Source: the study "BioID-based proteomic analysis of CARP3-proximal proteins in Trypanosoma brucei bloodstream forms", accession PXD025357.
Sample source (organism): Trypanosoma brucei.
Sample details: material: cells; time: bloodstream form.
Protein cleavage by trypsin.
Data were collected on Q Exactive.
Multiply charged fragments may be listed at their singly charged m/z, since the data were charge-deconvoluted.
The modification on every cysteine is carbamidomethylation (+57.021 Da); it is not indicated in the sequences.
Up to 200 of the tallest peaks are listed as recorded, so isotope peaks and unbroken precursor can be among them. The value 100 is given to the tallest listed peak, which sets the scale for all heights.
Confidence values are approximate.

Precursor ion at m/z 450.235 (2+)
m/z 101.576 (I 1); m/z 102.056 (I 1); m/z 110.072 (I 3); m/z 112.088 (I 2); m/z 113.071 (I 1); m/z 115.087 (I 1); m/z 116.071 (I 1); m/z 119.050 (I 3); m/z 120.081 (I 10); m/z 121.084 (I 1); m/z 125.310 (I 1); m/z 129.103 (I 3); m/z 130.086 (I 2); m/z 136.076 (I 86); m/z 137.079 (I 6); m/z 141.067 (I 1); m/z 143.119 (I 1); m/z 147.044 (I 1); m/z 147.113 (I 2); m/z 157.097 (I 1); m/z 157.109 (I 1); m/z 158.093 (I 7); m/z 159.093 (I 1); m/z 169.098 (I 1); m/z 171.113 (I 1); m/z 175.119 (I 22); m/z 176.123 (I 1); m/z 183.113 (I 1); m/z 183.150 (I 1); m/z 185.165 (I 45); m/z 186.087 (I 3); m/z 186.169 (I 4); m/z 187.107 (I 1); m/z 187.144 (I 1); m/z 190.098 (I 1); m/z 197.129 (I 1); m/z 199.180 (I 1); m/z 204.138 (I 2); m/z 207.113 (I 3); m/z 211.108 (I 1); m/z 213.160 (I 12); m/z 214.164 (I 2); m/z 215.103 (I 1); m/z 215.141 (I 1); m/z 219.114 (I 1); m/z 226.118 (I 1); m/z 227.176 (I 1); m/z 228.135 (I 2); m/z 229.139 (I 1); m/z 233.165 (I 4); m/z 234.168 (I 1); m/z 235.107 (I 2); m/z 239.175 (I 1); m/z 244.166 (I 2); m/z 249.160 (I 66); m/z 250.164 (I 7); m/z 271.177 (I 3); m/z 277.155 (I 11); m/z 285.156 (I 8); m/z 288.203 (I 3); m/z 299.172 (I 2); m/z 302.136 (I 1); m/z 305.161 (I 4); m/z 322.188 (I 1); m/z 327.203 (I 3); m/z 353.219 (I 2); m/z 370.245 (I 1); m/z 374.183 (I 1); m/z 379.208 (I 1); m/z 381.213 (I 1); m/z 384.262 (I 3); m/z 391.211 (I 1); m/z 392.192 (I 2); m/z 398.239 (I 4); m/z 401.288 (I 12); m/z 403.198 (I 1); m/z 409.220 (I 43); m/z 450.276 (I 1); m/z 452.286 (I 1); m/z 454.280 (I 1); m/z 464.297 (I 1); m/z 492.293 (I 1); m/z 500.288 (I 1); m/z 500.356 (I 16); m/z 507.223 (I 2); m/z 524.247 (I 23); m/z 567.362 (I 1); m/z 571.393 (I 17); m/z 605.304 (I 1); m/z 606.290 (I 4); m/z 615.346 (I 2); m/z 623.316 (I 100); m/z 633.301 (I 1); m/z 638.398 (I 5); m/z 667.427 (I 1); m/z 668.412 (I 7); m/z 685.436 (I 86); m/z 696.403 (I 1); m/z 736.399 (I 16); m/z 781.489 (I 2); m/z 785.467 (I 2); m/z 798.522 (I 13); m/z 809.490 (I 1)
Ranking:
1. YIVDSFR (high, 99%)
Modified residues: none; Monoisotopic mass: 898.4549 Da; Intensity explained: 67%; Neutral mass: 898.455 Da; Order taken from the database: none
Marked peaks: 623.316 y5, 136.076 Y immonium, 249.160 a2, 185.165 int. IV-CO, 409.220 y3, 524.247 y4, 175.119 y1, 736.399 y6, 213.160 int. IV, 277.155 b2, 120.081 F immonium, 250.164 a2 M+1, 158.093 y1-NH3, 137.079 Y immonium M+1, 305.161 y2-NH3, 606.290 y5-NH3, 186.169 int. IV-CO M+1, 207.113 int. SF-CO, 392.192 y3-NH3, 507.223 y4-NH3, 214.164 int. IV M+1, 235.107 int. SF, 112.088 R-NH3 immonium, 302.136 int. VDS, 322.188 y2, 215.103 int. VD, 176.123 y1 M+1, 157.109 y1-H2O, 391.211 y3-H2O, 605.304 y5-H2O, 187.107 int. VD-CO, 121.084 F immonium M+1